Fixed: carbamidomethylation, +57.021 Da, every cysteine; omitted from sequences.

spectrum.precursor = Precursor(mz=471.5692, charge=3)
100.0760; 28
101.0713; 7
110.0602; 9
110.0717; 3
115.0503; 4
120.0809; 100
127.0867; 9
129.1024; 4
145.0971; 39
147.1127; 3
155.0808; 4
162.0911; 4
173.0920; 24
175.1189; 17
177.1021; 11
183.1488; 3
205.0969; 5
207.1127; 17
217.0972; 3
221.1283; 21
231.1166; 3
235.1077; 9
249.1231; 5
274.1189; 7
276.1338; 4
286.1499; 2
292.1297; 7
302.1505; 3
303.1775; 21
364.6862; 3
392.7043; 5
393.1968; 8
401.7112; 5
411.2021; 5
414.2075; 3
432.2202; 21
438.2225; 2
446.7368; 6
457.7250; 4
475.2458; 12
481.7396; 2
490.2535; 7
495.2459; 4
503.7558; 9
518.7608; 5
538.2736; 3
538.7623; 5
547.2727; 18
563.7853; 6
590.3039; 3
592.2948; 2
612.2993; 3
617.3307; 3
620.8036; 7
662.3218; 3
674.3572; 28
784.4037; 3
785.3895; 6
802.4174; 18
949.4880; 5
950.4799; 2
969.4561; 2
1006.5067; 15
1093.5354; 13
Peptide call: ATFSGFQK(gg)EQR [almost certain]
Modified residues: a diglycine remnant of ubiquitin on K8 | Chemical formula: C61H93N19O20 | Calculated monoisotopic mass: 1411.6844 Da | Error: +1.0 ppm | Bond coverage: 9 of 10 | Neutral mass: 1411.686 Da | Stretches of unproven order: A1-T2
Assigned peaks: 120.0809 [immonium F], 145.0971 [a2], 674.3572 [y4], 173.0920 [b2], 221.1283 [internal-TF-CO], 303.1775 [y2], 432.2202 [y3], 802.4174 [y5], 547.2727 [y8 2+], 207.1127 [internal-FS-CO], 175.1189 [y1], 1006.5067 [y7], 1093.5354 [y8], 475.2458 [y6 2+], 177.1021 [internal-GF-CO], 235.1077 [internal-FS], 503.7558 [y7 2+], 393.1968 [y5-NH3 2+], 274.1189 [internal-FSG-H2O], 101.0713 [immonium Q], 292.1297 [internal-FSG], 620.8036 [y9 2+], 785.3895 [y5-NH3], 249.1231 [internal-TF], 401.7112 [y5 2+], 538.7623 [y8-NH3 2+], 949.4880 [y6], 392.7043 [y5-H2O 2+], 205.0969 [internal-GF], 155.0808 [b2-H2O], 276.1338 [internal-FQ], 495.2459 [y7-NH3 2+], 302.1505 [b3-H2O], 662.3218 [y10-H2O 2+], 414.2075 [y3-H2O], 784.4037 [y5-H2O], 217.0972 [internal-FS-H2O], 612.2993 [y9-NH3 2+], 286.1499 [y2-NH3]

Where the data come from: Species sampled: Mus musculus. Experimental condition: material: macrophages; treatment: vehicle (PBS); extract: K-ε-GG ubiquitin remnant peptide enrichment. Proteolysis was carried out with trypsin. These are HCD spectra acquired on Q Exactive.